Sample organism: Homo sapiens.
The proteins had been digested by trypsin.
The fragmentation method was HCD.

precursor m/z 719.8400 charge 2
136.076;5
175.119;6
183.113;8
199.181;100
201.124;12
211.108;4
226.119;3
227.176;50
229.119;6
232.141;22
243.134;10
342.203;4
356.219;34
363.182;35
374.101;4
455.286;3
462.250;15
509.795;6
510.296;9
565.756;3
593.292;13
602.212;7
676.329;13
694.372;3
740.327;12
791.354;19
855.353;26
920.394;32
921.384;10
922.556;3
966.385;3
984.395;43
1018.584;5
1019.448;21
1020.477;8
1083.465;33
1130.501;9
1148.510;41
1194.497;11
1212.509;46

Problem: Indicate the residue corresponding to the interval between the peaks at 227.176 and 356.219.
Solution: The spacing comes out at 129.043. That corresponds to glutamate (E), residue mass 129.043.

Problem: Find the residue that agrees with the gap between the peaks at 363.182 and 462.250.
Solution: A difference of 99.068 is observed; it matches valine (V), residue mass 99.068.

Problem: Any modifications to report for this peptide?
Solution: Yes, the following: oxidation on M7.

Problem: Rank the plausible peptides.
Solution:
1. LIEVEDM(ox)MVMGR: fairly confident

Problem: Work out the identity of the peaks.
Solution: 175.12 y1; 199.18 a2; 201.12 internal EV-CO; 211.11 internal EV-H2O; 227.18 b2; 229.12 internal EV; 232.14 y2; 243.13 internal IE; 342.20 internal IEV; 356.22 b3; 363.18 y3; 455.29 b4; 462.25 y4; 593.29 y5; 676.33 y6-CH4SO; 740.33 y6; 791.35 y7-CH4SO; 855.35 y7; 920.39 y8-CH4SO; 966.39 y8-H2O; 984.40 y8; 1083.47 y9; 1148.51 y10-CH4SO; 1194.50 y10-H2O; 1212.51 y10

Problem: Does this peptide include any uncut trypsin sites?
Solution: There are none.